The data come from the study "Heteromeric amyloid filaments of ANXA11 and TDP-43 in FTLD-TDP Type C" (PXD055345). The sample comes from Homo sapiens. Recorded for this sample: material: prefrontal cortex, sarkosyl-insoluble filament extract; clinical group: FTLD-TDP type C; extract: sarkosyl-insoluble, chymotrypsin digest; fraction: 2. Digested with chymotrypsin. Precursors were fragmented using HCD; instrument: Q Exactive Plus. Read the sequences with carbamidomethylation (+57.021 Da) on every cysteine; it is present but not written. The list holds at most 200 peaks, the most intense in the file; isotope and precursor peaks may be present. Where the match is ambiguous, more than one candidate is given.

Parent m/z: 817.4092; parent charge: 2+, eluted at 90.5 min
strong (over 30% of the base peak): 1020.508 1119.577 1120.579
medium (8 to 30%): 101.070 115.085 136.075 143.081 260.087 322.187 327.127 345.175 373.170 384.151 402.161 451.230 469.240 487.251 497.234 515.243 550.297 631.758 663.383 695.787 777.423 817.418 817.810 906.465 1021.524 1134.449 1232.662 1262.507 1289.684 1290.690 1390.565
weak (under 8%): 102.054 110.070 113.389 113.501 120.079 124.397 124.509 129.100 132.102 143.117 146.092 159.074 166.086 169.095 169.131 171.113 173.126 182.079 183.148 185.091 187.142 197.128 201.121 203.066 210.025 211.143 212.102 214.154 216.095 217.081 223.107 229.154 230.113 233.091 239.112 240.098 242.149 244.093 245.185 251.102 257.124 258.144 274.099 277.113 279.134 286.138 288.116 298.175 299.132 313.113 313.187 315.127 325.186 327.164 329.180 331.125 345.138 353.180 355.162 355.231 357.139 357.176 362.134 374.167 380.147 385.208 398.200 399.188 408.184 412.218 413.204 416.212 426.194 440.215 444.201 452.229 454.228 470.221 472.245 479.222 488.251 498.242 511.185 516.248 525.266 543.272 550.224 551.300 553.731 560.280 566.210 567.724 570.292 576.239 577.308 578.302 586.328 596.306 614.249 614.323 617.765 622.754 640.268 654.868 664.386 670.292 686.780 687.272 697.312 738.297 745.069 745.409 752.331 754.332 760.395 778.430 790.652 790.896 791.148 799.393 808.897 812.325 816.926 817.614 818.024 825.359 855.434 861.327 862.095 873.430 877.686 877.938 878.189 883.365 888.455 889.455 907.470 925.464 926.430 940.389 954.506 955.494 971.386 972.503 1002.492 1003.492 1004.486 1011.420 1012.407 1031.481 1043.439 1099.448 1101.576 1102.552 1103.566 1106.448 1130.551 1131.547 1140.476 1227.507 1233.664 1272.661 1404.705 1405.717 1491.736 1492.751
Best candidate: AASDGIVNENLVERF
Probability correct: 99%
Share of listed intensity explained: 50% | Bonds covered: 13 of 14 | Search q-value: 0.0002 | Precursor neutral mass: 1632.804 Da
Peak identities: 102.054 (imm. E); 115.085 (a(2)); 120.079 (imm. F); 143.081 (b(2)); 143.117 (int(GI-28)); 159.074 (int(AS)); 166.086 (y(1)); 171.113 (int(GI)); 203.066 (int(SD)); 212.102 (b(3)-18); 216.095 (int(NE-28)); 230.113 (b(3)); 244.093 (int(NE)); 260.087 (int(SDG)); 286.138 (int(DGI)); 322.187 (y(2)); 327.127 (b(4)-18); 331.125 (int(ASDG)); 345.138 (b(4)); 357.176 (int(ENL)); 373.170 (int(SDGI)); 374.167 (a(5)); 384.151 (b(5)-18); 385.208 (int(DGIV)); 402.161 (b(5)); 451.230 (y(3)); 452.229 (y(3)+i); 487.251 (a(6)); 488.251 (a(6)+i); 497.234 (b(6)-18); 498.242 (b(6)-18+i); 515.243 (b(6)); 516.248 (b(6)+i); 550.297 (y(4)); 551.300 (y(4)+i); 596.306 (b(7)-18); 663.383 (y(5)); 664.386 (y(5)+i); 760.395 (y(6)-17); 777.423 (y(6)); 778.430 (y(6)+i); 808.897 (prec-17^2); 888.455 (y(7)-18); 889.455 (y(7)-18+i); 906.465 (y(7)); 907.470 (y(7)+i); 1002.492 (y(8)-18); 1020.508 (y(8)); 1101.576 (y(9)-18); 1102.552 (y(9)-17); 1119.577 (y(9)); 1120.579 (y(9)+i); 1232.662 (y(10)); 1233.664 (y(10)+i); 1272.661 (y(11)-17); 1289.684 (y(11)); 1290.690 (y(11)+i); 1404.705 (y(12)); 1405.717 (y(12)+i); 1491.736 (y(13)); 1492.751 (y(13)+i)
Probably mixed in: YSEADASHCIQQIL (2+, m/z 817.88): 132.102 (y(1)); 245.185 (y(2)); 251.102 (b(2)); 380.147 (b(3)); 566.210 (b(5)); 1134.449 (b(10)); 1262.507 (b(11)); 1390.565 (b(12))